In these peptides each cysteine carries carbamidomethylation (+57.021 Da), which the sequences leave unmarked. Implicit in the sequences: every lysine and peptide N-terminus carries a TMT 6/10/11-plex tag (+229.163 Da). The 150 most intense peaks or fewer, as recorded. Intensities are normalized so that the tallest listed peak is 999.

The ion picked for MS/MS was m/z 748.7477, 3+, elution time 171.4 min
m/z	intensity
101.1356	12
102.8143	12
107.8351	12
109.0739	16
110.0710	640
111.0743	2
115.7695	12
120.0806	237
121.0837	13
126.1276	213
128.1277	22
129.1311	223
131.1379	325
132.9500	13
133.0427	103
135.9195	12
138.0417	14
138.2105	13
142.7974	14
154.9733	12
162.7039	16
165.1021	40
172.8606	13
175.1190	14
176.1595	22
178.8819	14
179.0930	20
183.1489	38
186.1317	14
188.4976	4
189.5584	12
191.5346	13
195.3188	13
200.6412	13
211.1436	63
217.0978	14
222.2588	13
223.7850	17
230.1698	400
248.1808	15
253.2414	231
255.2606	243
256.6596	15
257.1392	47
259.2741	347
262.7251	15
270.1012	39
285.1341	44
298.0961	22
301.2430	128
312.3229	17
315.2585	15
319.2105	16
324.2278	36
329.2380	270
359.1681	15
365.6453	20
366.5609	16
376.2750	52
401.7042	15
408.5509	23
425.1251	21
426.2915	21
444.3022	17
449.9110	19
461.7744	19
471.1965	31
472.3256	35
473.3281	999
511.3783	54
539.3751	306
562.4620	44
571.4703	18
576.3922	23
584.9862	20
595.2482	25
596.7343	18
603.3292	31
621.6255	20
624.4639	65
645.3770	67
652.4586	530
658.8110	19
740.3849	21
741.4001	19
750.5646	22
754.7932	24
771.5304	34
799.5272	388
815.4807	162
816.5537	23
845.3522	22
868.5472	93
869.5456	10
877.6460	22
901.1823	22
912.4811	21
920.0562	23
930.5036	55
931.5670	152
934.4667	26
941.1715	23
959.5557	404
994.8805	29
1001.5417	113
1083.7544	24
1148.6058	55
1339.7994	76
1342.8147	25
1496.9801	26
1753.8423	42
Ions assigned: 376.2750 [y1]; 473.3281 [y2]; 645.3770 [y4]; 815.4807 [y6]; 930.5036 [y7]; 1001.5417 [y8]; 1148.6058 [y9]; 329.2380 [b1]; 426.2915 [b2]; 539.3751 [b3]; 652.4586 [b4]; 799.5272 [b5]; 959.5557 [b6]; 301.2430 [a1]; 511.3783 [a3]; 624.4639 [a4]; 771.5304 [a5]; 931.5670 [a6]; 183.1489 [int. PL-28]; 211.1436 [int. PL]; 257.1392 [int. HF-28]; 270.1012 [int. CH-28]; 285.1341 [int. HF]; 298.0961 [int. CH]; 324.2278 [int. PLI]; 471.1965 [int. HFAN[+0.9840]]; 110.0710 [Imm-H]; 120.0806 [Imm-F]; 133.0427 [Imm-C(cam)]; 230.1698 [tag ion]; 126.1276 [reporter]; 128.1277 [reporter]; 129.1311 [reporter]; 131.1379 [reporter]; 111.0743 [Imm-H M+1]; 121.0837 [Imm-F M+1]
Suggested sequence: VPLIFCHFAN[+0.9840]GIGDPK, probability 0.99
Modifications: deamidation on N10 | Calculated monoisotopic mass: 2243.2178 Da | Precursor mass error: +1.5 ppm | Matched intensity: 73% | Bonds covered: 13 of 15 | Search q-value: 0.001 | Protein match: Dynein heavy chain, axonemal (MGAL_10B063050, A0A8B6DPS1) | Protein positions: 2727-2742 | Organism: Mytilus galloprovincialis | Precursor neutral mass: 2243.221 Da | Residues whose order the peaks leave open: G11-I12, G13-D14

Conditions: Origin (species): Mytilus galloprovincialis. Sample conditions: run type: fraction series; material: gills; mixed conditions: control, solvent control (acetone) and TDCPP 10 µg/L at 7 and 28 days; extract: high pH reversed-phase peptide fraction; fraction: fraction 7. Digestion enzyme: trypsin. The mass spectrometer was LTQ Orbitrap Elite.